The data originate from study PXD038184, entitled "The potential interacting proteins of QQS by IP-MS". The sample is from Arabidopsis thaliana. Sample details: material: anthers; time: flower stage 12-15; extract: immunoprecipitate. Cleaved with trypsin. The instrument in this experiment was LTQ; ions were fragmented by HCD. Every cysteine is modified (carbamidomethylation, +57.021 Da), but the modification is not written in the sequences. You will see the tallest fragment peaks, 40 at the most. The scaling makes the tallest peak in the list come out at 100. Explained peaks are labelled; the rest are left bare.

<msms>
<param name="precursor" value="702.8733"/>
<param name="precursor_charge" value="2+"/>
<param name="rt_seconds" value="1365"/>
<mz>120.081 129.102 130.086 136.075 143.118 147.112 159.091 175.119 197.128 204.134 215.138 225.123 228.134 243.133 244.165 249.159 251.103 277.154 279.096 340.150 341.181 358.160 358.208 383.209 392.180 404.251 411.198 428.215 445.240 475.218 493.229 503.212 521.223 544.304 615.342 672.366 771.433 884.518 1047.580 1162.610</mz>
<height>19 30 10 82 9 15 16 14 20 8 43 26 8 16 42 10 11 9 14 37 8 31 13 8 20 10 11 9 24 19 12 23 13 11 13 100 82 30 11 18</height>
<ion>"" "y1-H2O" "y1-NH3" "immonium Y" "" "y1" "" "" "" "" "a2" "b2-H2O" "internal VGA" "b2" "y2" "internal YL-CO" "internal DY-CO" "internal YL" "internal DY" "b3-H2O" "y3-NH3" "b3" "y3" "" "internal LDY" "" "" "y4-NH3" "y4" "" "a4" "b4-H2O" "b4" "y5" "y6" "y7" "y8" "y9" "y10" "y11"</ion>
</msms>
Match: ELDYLVGAVSNPK
Assignment confidence: 99%
Mods: none; Formula: C63H101N15O21; Calculated mass: 1403.7296 Da; Precursor error: +1.7 ppm; Backbone bonds with an ion: 11 of 12; Order not shown by the fragments: E1-L2